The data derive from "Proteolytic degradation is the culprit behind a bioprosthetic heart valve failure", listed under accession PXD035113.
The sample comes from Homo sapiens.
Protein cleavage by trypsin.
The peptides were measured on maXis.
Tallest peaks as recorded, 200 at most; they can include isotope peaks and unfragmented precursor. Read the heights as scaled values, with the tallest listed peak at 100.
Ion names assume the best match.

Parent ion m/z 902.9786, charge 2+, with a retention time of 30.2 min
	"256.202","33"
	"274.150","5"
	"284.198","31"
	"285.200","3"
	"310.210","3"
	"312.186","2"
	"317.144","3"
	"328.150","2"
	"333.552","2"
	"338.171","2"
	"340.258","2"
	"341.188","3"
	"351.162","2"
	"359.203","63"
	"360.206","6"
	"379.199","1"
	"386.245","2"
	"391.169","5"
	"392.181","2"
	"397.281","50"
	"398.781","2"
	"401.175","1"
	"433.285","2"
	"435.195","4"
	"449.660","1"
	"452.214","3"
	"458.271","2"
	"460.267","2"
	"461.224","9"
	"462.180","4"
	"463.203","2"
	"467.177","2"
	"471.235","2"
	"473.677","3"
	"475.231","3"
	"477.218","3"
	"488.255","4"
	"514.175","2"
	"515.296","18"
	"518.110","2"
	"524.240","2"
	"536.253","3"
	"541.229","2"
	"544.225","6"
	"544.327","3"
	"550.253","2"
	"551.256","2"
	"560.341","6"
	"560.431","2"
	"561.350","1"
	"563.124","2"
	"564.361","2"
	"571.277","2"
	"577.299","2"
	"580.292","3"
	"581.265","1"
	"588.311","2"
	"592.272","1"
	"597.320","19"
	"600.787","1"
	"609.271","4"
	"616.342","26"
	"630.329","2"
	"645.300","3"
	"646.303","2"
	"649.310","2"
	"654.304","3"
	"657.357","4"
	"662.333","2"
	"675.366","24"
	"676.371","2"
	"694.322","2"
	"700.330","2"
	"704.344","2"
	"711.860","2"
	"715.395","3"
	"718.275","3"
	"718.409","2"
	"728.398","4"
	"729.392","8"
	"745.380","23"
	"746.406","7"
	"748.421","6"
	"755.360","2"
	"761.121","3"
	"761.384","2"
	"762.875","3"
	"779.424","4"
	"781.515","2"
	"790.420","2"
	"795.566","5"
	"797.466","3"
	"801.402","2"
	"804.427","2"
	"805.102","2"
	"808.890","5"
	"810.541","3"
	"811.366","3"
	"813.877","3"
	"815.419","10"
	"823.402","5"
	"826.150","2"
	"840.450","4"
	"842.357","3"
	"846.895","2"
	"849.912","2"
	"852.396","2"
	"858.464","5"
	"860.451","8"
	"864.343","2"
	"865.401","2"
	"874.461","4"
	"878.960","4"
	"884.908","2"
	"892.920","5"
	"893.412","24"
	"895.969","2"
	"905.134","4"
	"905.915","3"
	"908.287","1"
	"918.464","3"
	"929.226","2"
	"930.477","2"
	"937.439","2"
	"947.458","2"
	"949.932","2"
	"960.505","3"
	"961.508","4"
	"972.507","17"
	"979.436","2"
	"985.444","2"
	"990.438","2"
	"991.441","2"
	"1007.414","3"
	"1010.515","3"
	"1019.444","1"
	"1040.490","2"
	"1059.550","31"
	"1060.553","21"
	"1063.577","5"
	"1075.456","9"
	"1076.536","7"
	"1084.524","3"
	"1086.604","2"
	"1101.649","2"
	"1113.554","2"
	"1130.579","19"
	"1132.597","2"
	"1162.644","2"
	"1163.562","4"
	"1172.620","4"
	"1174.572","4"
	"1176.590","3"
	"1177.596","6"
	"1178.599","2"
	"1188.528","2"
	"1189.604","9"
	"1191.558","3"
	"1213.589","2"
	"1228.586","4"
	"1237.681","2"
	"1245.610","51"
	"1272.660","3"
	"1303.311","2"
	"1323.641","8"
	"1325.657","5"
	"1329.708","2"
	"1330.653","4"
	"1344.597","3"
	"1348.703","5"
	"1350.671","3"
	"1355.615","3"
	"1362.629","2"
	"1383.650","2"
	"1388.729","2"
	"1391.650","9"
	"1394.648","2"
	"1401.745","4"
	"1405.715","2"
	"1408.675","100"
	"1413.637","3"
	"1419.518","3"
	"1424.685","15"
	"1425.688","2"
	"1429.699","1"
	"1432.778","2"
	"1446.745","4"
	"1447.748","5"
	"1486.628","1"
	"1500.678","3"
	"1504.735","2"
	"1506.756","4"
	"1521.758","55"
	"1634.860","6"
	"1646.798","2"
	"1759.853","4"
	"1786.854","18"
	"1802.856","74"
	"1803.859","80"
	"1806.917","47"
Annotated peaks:
256.20 a2
284.20 b2
285.20 b2 isotope
341.19 y3-H2O
359.20 y3
360.21 y3 isotope
392.18 int IYD
397.28 b3
458.27 y4
515.30 y5
560.34 b4
616.34 y6
657.36 b5-H2O
675.37 b5
676.37 b5 isotope
718.41 a6
728.40 b6-H2O
745.38 y7
746.41 b6
761.38 y14(2+)
815.42 b7-H2O
840.45 y8-H2O
858.46 y8
972.51 y9
1059.55 y10
1060.55 y10 isotope
1113.55 y11-NH3
1130.58 y11
1189.60 b10
1228.59 y12-NH3
1245.61 y12
1272.66 b11-H2O
1330.65 b12-NH3
1391.65 y13-NH3
1408.68 y13
1429.70 b13-NH3
1446.75 b13
1447.75 b13 isotope
1504.74 y14-NH3
1521.76 y14
1634.86 y15
Proposed peptides:
1. (cam)-LLIYDASNLETGVPSR (probable, 85%)
Calculated monoisotopic mass: 1803.9367 Da; Precursor error: +3.3 ppm; Backbone bonds with an ion: 13 of 15; From protein: Immunoglobulin kappa variable 1-33 (IGKV1-33, P01594); Location: 68-83; Taxon: Homo sapiens; Order not fixed by the main ion series: P14-R16